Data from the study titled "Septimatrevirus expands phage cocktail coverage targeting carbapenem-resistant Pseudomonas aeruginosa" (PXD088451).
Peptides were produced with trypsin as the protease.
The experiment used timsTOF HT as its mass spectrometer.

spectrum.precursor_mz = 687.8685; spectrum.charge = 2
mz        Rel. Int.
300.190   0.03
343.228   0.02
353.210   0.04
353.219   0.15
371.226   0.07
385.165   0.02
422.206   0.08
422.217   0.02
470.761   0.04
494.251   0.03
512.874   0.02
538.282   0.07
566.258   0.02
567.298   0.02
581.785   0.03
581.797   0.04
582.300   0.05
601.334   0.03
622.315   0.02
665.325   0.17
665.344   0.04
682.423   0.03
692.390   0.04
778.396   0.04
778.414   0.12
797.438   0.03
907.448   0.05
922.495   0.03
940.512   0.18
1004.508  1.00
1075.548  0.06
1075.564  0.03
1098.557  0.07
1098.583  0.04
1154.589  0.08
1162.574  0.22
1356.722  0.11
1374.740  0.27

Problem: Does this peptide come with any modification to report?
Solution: Yes. What should be reported: oxidation on M12.

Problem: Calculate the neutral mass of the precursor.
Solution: Taking the proton mass 1.00728 off the m/z and then multiplying by 2 gives 1373.722 Da.

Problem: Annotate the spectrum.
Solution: y3 +QM(ox)K = 422.21, y6 +SGV = 665.33, y7 +L = 778.41, y8 +E = 907.45, y9 +P = 1004.51, y10 +A = 1075.55, y10²⁺ = 538.28, y11 +S = 1162.57, y11²⁺ = 581.80, b3 +IVS = 300.19, b4 +A = 371.23, b8 = 797.44, y9-CH4SO = 940.51, y9-NH3²⁺ = 494.25, y11-CH4SO = 1098.58, y12-H2O²⁺ = 622.32, b4-H2O = 353.22, b7-H2O = 692.39, y11²⁺ M+1 = 582.30

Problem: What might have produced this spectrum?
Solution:
* IVSAPELSGVQM(ox)K - 99%

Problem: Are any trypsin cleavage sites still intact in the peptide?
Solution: Missed sites: 0.

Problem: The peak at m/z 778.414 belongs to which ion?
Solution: It is y7 at m/z 778.414: the last 7 residues (LSGVQMK), charge 1+.

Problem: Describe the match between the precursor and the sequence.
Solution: m/z (calc) = 687.8685; error = 0.0 ppm.

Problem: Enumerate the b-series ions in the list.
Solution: b3, b4 and b8.